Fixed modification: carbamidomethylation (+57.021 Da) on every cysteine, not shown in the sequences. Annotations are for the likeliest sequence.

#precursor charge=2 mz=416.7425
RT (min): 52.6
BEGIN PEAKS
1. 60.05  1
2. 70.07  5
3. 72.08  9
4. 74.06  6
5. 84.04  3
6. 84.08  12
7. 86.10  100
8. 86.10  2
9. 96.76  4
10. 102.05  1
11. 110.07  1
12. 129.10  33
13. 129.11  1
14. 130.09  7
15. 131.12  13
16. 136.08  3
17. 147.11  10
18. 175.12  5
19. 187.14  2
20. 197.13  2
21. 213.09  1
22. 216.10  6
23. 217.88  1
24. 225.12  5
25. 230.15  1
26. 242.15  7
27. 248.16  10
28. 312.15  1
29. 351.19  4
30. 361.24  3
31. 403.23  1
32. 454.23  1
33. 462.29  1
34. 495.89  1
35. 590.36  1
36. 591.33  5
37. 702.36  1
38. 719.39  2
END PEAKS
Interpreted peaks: {"immonium T": 74.06, "immonium E-H2O": 84.04, "immonium K-NH3": 84.08, "immonium L/I": 86.10, "immonium E": 102.05, "y1-H2O": 129.10, "y1-NH3": 130.09, "y1": 147.11, "b2-NH3": 225.12, "y2-H2O": 230.15, "b2": 242.15, "y2": 248.16, "y6-H2O++": 351.19, "y3": 361.24, "b4-H2O": 454.23, "y4": 462.29, "y5": 591.33, "y6-NH3": 702.36, "y6": 719.39}
Leading candidate: LQETITK [moderate] or LQETLTK [very low]
Neutral mass: 831.470 Da

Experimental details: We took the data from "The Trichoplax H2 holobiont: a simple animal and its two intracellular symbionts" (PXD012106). Species sampled: Trichoplax sp. H2. The sample was digested using trypsin. MS2 spectra: HCD, acquired on Q Exactive.